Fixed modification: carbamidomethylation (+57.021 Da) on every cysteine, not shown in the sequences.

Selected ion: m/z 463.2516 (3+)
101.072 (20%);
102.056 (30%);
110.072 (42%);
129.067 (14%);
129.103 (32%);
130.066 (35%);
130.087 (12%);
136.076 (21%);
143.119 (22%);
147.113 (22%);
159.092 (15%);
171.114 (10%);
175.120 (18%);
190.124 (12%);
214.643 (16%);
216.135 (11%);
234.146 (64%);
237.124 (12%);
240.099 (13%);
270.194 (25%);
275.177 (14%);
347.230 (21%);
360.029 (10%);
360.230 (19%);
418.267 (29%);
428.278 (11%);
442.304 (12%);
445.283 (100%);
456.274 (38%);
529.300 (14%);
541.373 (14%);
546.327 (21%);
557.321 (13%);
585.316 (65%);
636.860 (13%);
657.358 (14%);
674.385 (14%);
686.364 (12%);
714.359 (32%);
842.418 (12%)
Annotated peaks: {"y1": 147.113, "y2": 234.146, "y3": 347.230, "y4": 418.267, "y5": 546.327, "y6": 674.385, "b2": 270.194, "b3": 456.274, "b4": 585.316, "b5": 714.359, "b6": 842.418, "y1-H2O": 129.103, "y1-NH3": 130.087, "y2-H2O": 216.135, "y5-NH3": 529.300, "y6-NH3": 657.358, "a3": 428.278, "a4": 557.321, "a5": 686.364, "Imm-Q": 101.072, "Imm-E": 102.056, "Imm-W": 159.092}
Peptide matches:
1. RLWEEQQAISK: firm, 99%
Molecular formula: C61H98N18O19
Precursor error: +5.3 ppm
Share of listed intensity explained: 57%
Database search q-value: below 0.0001
Source protein: Glucosidase 2 subunit beta (PRKCSH, Q28034)
Position in protein: 195-205

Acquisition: The sample analysed here came from Bos taurus. The study tests whether a physiologically relevant residual level of MEHP (20 nM) during in vitro maturation of bovine oocytes alters the oocytes and the blastocysts derived from them. The oocytes were matured with or without MEHP for 22 h, and a feasibility proteomic comparison was made on pools of 200 mature oocytes per group (control and MEHP). Recorded for this sample: material: in vitro matured oocytes (pool of 200). Digestion enzyme: trypsin. Recorded on Q Exactive.